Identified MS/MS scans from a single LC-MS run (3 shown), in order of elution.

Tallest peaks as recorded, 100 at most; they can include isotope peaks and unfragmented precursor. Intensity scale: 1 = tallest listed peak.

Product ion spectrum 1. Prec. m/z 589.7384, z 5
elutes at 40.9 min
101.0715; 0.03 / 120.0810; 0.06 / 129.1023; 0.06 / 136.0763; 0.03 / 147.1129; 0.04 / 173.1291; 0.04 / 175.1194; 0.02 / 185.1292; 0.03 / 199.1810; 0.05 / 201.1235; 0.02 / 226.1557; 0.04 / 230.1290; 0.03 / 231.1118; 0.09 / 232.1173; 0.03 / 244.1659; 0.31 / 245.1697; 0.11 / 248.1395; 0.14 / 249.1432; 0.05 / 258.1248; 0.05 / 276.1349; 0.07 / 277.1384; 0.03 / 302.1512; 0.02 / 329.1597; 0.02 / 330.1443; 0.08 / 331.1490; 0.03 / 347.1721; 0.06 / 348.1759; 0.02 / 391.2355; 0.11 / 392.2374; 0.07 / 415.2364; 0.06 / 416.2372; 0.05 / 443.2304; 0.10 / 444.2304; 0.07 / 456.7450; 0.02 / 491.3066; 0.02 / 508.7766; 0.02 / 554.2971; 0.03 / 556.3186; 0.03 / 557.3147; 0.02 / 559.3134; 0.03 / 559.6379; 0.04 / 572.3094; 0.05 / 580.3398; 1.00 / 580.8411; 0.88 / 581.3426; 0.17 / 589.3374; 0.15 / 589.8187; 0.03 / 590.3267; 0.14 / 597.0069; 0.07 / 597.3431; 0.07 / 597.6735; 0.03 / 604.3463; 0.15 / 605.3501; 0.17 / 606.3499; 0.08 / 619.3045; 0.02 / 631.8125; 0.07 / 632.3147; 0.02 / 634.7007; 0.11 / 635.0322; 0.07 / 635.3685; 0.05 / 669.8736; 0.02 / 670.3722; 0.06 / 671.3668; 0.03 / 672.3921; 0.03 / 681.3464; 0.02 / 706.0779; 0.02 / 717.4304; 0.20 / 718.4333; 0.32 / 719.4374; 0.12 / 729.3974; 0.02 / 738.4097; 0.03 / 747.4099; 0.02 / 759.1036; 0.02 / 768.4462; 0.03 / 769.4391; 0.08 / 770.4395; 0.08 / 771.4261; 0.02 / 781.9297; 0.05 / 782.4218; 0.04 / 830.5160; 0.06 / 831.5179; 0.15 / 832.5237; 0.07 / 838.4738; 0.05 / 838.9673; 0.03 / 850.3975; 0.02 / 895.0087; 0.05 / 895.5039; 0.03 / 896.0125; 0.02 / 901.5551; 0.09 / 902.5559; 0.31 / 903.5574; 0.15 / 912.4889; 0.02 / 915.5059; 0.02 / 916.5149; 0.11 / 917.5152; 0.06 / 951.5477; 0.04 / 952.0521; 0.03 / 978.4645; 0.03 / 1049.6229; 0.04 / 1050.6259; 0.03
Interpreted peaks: y1 (175.1194), y5 (619.3045), y6 (747.4099), y11++ (669.8736), y12++ (738.4097), y13++ (781.9297), y14++ (838.4738), y14+++ (559.3134), y15++ (895.0087), y15+++ (597.0069), y16++ (951.5477), y16+++ (634.7007), y17+++ (672.3921), y18+++ (706.0779), b5 (572.3094), b6 (671.3668), y6-H2O (729.3974), y18-H2O++ (1049.6229), b5-H2O (554.2971), b9-H2O (912.4889), b9-H2O++ (456.7450), y15+++ M+1 (597.3431), y15+++ M+2 (597.6735), y16+++ M+1 (635.0322), y16+++ M+2 (635.3685), y15++ M+1 (895.5039), y15++ M+2 (896.0125), y16++ M+1 (952.0521)
Putative peptide: KINDTVGTTIILISHHVELIKEISDR
ID confidence: good
Also possible: none
Mods: none | Monoisotopic mass: 2943.6393 Da | Explained intensity: 13% | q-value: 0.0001
Likely also present: QFALLNVFPK, charge 2, m/z 588.85; its peaks: y1 (147.1129), y2 (244.1659), b2 (276.1349), b3 (347.1721), y3 (391.2355), y5 (604.3463), y6 (717.4304), y7 (830.5160), y8 (901.5551)

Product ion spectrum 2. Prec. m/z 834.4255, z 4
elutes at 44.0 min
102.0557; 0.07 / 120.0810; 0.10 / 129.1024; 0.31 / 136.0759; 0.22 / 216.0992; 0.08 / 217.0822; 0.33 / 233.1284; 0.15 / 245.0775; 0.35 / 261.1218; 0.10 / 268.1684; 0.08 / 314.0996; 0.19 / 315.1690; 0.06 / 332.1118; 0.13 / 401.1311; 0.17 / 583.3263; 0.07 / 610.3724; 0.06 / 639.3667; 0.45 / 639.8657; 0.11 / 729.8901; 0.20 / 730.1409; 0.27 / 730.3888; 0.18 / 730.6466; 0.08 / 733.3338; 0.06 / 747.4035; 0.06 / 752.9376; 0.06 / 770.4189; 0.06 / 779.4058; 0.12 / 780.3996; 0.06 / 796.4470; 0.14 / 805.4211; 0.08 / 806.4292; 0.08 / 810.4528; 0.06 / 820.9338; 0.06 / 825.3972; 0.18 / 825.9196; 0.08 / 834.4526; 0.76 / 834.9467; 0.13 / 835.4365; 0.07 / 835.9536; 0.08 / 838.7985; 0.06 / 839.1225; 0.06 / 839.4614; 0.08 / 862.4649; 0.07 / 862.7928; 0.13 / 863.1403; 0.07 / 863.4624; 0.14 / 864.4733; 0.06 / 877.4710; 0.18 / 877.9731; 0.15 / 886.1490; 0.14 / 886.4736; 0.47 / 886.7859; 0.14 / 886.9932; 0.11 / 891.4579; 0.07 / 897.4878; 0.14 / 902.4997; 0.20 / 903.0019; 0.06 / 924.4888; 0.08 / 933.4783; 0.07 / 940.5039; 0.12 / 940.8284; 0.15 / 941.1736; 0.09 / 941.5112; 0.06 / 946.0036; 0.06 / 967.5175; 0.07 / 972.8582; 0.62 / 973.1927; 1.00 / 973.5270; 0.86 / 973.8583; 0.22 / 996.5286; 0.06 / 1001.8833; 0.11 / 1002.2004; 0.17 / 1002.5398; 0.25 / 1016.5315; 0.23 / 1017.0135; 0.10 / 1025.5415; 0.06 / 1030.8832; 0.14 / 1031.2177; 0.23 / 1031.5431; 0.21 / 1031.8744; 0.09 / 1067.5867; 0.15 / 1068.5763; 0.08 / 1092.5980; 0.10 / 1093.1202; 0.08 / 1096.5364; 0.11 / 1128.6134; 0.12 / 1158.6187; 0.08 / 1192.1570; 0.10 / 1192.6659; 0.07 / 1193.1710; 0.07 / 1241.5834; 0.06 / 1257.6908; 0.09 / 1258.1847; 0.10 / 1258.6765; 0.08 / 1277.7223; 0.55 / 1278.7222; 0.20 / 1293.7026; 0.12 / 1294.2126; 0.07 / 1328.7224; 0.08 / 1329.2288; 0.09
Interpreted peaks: y5 (610.3724), y19++ (1092.5980), y21++ (1192.1570), y22++ (1257.6908), y22+++ (838.7985), y23+++ (862.4649), y24++ (1328.7224), y24+++ (886.1490), y25+++ (940.5039), y26+++ (972.8582), y27+++ (1001.8833), y28+++ (1030.8832), b2 (245.0775), b3 (332.1118), y1-H2O (129.1024), y11-NH3 (1277.7223), y11-NH3++ (639.3667), b3-H2O (314.0996), b4-H2O (401.1311), a2 (217.0822), immonium E (102.0557), immonium F (120.0810), immonium Y (136.0759), y11-NH3++ M+1 (639.8657), y23+++ M+1 (862.7928), y26+++ M+1 (973.1927), y26+++ M+2 (973.5270), y26+++ M+3 (973.8583), y28+++ M+1 (1031.2177), y28+++ M+2 (1031.5431), y28+++ M+3 (1031.8744), y21++ M+1 (1192.6659), y21++ M+2 (1193.1710), y22++ M+1 (1258.1847), y22++ M+2 (1258.6765), y11-NH3 M+1 (1278.7222), y24++ M+1 (1329.2288)
Putative peptide: DESSPYAAMQAAFKIADLMRDKGIDQVHVK
ID confidence: good
Also possible: none
Mods: none | Monoisotopic mass: 3333.6486 Da | Explained intensity: 51% | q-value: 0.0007
Likely also present: KLGFTEEQYKYGLLTPYLGNTYSGAVPLGLSNILDHAK, charge 5, m/z 835.04; its peaks: y5 (583.3263), b7 (805.4211), y7 (810.4528), y8 (897.4878), b8 (933.4783), y10 (1067.5867), b9 (1096.5364)

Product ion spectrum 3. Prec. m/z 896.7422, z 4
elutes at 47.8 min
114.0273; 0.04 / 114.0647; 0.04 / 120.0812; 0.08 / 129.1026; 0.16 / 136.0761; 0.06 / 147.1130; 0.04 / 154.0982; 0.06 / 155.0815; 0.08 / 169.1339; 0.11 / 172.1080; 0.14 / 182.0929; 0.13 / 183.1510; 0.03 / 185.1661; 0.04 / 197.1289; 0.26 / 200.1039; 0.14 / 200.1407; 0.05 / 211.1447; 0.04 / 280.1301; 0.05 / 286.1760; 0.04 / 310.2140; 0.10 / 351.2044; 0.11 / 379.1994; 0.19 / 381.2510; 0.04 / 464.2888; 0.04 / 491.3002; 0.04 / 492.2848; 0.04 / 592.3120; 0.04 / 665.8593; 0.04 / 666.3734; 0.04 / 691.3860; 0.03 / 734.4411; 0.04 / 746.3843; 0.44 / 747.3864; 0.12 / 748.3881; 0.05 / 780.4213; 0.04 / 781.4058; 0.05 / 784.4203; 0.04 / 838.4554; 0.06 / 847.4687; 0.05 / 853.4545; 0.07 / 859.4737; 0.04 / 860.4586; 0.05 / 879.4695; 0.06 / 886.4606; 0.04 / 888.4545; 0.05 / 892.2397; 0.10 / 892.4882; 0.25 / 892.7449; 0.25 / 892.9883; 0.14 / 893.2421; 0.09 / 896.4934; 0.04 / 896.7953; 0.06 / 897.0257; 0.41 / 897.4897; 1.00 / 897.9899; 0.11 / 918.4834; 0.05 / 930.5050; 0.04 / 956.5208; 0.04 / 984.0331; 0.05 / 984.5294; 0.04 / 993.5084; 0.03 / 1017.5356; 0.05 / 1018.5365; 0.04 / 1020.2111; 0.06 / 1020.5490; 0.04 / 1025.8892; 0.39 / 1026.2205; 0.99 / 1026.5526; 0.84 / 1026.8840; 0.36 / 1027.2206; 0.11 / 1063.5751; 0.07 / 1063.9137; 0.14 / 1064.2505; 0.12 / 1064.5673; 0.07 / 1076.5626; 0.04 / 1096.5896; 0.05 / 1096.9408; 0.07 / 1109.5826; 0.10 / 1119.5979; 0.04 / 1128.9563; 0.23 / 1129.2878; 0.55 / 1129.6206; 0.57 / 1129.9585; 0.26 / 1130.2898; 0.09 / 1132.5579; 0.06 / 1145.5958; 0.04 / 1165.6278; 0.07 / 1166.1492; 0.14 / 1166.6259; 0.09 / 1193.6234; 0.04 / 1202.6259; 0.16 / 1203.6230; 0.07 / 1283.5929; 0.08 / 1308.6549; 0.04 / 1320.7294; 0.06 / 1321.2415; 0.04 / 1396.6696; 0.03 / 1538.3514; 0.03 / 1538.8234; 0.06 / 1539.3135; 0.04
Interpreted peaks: y1 (147.1130), y6 (592.3120), y8 (746.3843), y9 (859.4737), y10 (930.5050), y11 (1017.5356), y13 (1145.5958), y14 (1202.6259), y15++ (665.8593), y21++ (984.0331), y31+++ (1025.8892), y32+++ (1063.5751), y33+++ (1096.5896), y34+++ (1128.9563), b2 (200.1039), y1-H2O (129.1026), b2-H2O (182.0929), b3-NH3 (280.1301), b4-NH3 (379.1994), b5-H2O (491.3002), b5-NH3 (492.2848), a2 (172.1080), precursor-H2O++++ (892.2397), precursor-NH3++++ (892.4882), internal PVI (310.2140), internal APVI (381.2510), immonium F (120.0812), y8 M+1 (747.3864), y8 M+2 (748.3881), precursor-NH3++++ M+1 (892.7449), precursor-NH3++++ M+2 (892.9883), precursor-NH3++++ M+3 (893.2421), y21++ M+1 (984.5294), y11 M+1 (1018.5365), y31+++ M+1 (1026.2205), y31+++ M+2 (1026.5526), y31+++ M+3 (1026.8840), y32+++ M+1 (1063.9137), y32+++ M+2 (1064.2505), y34+++ M+1 (1129.2878), y34+++ M+2 (1129.6206), y34+++ M+3 (1129.9585), y14 M+1 (1203.6230)
Putative peptide: QAPVIPLITGQRVEDTFFGLAKGGASAIPGPFGSGK
ID confidence: good
Also possible: none
Mods: none | Monoisotopic mass: 3582.9199 Da | Explained intensity: 62% | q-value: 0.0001

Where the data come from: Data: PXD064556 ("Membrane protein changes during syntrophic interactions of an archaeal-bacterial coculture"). Organisms in this study: Nitratidesulfovibrio vulgaris str. Hildenborough and Methanococcus maripaludis S2. Sample details: treatment: monoculture; material: whole cells; medium: CCMA medium, anaerobic, 37 °C; time: stationary phase. Proteins were subjected to digestion with trypsin. Spectra were acquired by HCD fragmentation; the instrument was Orbitrap Exploris 480.